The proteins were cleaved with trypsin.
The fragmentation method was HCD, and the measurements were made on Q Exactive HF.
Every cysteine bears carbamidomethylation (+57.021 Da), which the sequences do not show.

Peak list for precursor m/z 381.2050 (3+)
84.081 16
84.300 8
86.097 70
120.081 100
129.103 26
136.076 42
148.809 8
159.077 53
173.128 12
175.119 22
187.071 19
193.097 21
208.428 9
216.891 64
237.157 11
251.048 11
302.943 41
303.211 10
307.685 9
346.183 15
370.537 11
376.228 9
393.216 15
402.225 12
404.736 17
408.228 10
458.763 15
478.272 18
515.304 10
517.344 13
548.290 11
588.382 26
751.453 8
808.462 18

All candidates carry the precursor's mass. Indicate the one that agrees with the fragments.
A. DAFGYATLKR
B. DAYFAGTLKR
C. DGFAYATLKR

It is A, DAFGYATLKR.

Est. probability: 0.99
Peaks accounted for:
* 84.081 = imm K-NH3
* 86.097 = imm L/I
* 120.081 = imm F
* 136.076 = imm Y
* 159.077 = a2
* 175.119 = y1
* 187.071 = b2
* 303.211 = y2
* 376.228 = y6^2
* 404.736 = y7^2
* 478.272 = y8^2
* 517.344 = y4
* 588.382 = y5
* 751.453 = y6
* 808.462 = y7